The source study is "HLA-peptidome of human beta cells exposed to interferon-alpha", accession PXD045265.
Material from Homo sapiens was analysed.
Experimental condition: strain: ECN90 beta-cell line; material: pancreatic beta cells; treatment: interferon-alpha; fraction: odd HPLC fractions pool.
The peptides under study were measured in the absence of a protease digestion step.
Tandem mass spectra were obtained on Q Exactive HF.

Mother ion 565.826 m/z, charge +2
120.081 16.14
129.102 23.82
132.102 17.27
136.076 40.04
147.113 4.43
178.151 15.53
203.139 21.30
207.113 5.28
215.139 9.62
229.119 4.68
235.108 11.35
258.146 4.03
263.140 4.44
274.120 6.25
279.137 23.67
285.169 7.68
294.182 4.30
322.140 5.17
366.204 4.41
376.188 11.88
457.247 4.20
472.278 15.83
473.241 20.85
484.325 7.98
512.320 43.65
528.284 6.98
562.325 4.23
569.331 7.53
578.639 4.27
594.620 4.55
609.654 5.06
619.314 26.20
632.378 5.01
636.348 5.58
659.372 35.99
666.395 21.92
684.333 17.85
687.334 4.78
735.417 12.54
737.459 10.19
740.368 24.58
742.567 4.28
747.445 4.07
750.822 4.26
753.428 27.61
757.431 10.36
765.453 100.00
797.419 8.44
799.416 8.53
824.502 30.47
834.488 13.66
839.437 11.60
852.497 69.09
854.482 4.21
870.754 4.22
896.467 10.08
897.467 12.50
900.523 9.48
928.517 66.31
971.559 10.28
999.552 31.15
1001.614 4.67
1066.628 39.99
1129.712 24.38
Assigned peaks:
| m/z | ion |
|---|---|
| 132.102 | y1 |
| 136.076 | imm. Y |
| 203.139 | y2 |
| 258.146 | b2 |
| 285.169 | b5^2+ |
| 294.182 | internal PPV |
| 366.204 | y3 |
| 457.247 | internal PPVY |
| 472.278 | b4 |
| 528.284 | internal PPVYA |
| 562.325 | y5 |
| 569.331 | b5 |
| 659.372 | y6 |
| 737.459 | a7 |
| 747.445 | b7-H2O |
| 765.453 | b7 |
| 900.523 | a8 |
| 928.517 | b8 |
| 971.559 | a9 |
| 999.552 | b9 |
Hits:
* KETLPPVYAL (99%)
Monoisotopic mass: 1129.6383 Da
Share of listed intensity explained: 39%
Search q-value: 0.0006
Source protein: 2'-5'-oligoadenylate synthase 3 (OAS3, Q9Y6K5)
Position in protein: 220-229
Residues the ladder does not order: K1-E2, T3-L4, P6-V7
Likely also present: RELLPGSVM[Oxidation]L (2+, m/z 565.82): y2 279.137, b4 512.320, y6 619.314, b6 666.395, b7 753.428, b8 852.497